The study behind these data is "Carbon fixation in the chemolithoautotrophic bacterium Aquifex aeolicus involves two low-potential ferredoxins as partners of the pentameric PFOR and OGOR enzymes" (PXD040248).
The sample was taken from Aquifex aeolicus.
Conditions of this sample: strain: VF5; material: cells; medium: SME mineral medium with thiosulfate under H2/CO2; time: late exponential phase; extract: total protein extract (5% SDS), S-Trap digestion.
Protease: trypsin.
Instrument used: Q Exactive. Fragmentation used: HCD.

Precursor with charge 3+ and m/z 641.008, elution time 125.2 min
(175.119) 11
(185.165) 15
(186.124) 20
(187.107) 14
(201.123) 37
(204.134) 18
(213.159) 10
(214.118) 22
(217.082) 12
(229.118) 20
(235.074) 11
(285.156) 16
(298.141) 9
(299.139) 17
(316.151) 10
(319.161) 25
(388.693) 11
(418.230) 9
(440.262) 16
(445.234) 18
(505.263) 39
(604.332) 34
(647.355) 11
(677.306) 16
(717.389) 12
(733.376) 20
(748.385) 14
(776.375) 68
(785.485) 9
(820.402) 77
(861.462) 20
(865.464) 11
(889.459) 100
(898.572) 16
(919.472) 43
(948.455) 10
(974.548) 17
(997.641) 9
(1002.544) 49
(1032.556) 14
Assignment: MERPYVIIVSEVSVDGK
P(correct): 99%
Formula: C85H141N21O27S; Calculated monoisotopic mass: 1920.0026 Da; Backbone bonds with an ion: 11 of 16; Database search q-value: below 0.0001; Source protein: 2,5-diamino-6-ribosylamino-4(3H)-pyrimidinone 5'-phosphate reductase (ribD2, O66747); Residues: 1-17; Precursor neutral mass: 1920.002 Da; Order not shown by the fragments: M1-Y5, G16-K17
What each peak is:
(175.119) 11 <?>
(185.165) 15 <internal-VI-CO>
(186.124) 20 <y2-H2O+>
(187.107) 14 <y2-NH3+>
(201.123) 37 <internal-EV-CO>
(204.134) 18 <y2+>
(213.159) 10 <internal-VI>
(214.118) 22 <?>
(217.082) 12 <internal-SE>
(229.118) 20 <internal-EV>
(235.074) 11 <?>
(285.156) 16 <?>
(298.141) 9 <internal-VSE-H2O>
(299.139) 17 <?>
(316.151) 10 <internal-VSE>
(319.161) 25 <y3+>
(388.693) 11 <b6++>
(418.230) 9 <y4+>
(440.262) 16 <?>
(445.234) 18 <b7++>
(505.263) 39 <y5+>
(604.332) 34 <y6+>
(647.355) 11 <?>
(677.306) 16 <b5+>
(717.389) 12 <?>
(733.376) 20 <y7+>
(748.385) 14 <a6+>
(776.375) 68 <b6+>
(785.485) 9 <?>
(820.402) 77 <y8+>
(861.462) 20 <a7+>
(865.464) 11 <?>
(889.459) 100 <b7+>
(898.572) 16 <?>
(919.472) 43 <y9+>
(948.455) 10 <?>
(974.548) 17 <a8+>
(997.641) 9 <?>
(1002.544) 49 <b8+>
(1032.556) 14 <y10+>